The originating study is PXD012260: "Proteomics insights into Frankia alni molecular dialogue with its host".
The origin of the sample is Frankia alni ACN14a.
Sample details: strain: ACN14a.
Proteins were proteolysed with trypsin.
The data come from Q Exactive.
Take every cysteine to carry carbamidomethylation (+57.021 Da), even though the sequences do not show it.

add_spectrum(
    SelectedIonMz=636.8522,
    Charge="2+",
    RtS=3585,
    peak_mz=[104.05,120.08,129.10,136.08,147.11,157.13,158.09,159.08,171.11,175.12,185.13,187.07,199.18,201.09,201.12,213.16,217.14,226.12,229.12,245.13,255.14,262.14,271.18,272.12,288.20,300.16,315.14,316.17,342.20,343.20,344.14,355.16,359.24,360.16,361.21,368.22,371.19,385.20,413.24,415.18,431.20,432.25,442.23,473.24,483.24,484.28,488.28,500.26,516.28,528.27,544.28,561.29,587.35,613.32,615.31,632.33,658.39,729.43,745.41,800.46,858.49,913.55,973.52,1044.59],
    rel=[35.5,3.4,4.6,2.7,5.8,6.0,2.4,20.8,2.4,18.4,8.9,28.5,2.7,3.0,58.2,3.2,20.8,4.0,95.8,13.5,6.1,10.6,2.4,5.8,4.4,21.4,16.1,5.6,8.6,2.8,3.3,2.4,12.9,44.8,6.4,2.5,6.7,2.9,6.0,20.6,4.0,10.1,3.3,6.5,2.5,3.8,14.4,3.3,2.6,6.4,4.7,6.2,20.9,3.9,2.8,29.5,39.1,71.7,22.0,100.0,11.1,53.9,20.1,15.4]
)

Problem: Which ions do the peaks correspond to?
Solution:
175.12: y1 +R
288.20: y2 +L
359.24: y3 +A
488.28: y4 +E
587.35: y5 +V
658.39: y6 +A
729.43: y7 +A
800.46: y8 +A
913.55: y9 +L
1044.59: y10 +M
229.12: b2 +DL
360.16: b3 +M
473.24: b4 +L
544.28: b5 +A
615.31: b6 +A
158.09: y1-NH3
271.18: y2-NH3
201.12: a2
516.28: a5
157.13: int(LA-CO)
171.11: int(AV)
185.13: int(LA)
201.09: int(EA)
217.14: int(LM-CO)
245.13: int(LM)
371.19: int(AAVE)
413.24: int(VEAL)
104.05: imm M

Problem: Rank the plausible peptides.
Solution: DLMLAAAVEALR
ID confidence: secure
Looks chimeric with: DALDLIAEAVDK, charge 2, m/z 636.84; its peaks: y1 147.11, b2 187.07, y2 262.14, b3 300.16, y3 361.21, b4 415.18, y4 432.25, b5 528.27, y5 561.29, y6 632.33, y7 745.41, y8 858.49, y9 973.52